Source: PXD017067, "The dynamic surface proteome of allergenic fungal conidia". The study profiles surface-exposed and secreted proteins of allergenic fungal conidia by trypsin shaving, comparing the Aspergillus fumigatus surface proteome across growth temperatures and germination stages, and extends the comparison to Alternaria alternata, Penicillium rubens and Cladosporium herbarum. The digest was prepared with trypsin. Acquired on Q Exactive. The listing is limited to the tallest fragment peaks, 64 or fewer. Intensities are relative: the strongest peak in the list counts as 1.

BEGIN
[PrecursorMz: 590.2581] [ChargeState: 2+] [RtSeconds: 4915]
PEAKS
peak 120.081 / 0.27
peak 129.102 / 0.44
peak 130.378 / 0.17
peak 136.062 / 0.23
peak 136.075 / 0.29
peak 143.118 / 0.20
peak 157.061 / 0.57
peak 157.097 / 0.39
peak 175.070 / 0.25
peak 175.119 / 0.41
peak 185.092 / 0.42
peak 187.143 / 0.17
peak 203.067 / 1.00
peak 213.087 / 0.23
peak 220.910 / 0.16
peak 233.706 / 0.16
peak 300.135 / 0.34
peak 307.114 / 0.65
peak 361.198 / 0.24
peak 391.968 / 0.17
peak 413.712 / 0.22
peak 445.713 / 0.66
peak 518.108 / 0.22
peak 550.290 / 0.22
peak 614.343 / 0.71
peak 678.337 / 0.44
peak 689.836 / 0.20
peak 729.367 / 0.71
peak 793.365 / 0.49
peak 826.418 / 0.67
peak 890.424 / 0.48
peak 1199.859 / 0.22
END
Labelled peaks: y1 175.119 | y2 361.198 | y5 678.337 | y6 793.365 | y7 890.424 | y7^2 445.713 | b2 203.067 | y5-CH4SO 614.343 | y6-CH4SO 729.367 | y7-CH4SO 826.418 | y7-CH4SO^2 413.712 | a2 175.070
Proposed sequence: SDSPDGM(ox)IWR, 99%
Calculated mass: 1178.5026 Da | Precursor mass error: -0.8 ppm | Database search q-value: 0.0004 | From protein: SMP-30/Gluconolactonase/LRE-like region domain-containing protein (AFUA_8G01980, Q4WBE2) | Precursor neutral mass: 1178.502 Da | Stretches of unproven order: S1-D2, G6-I8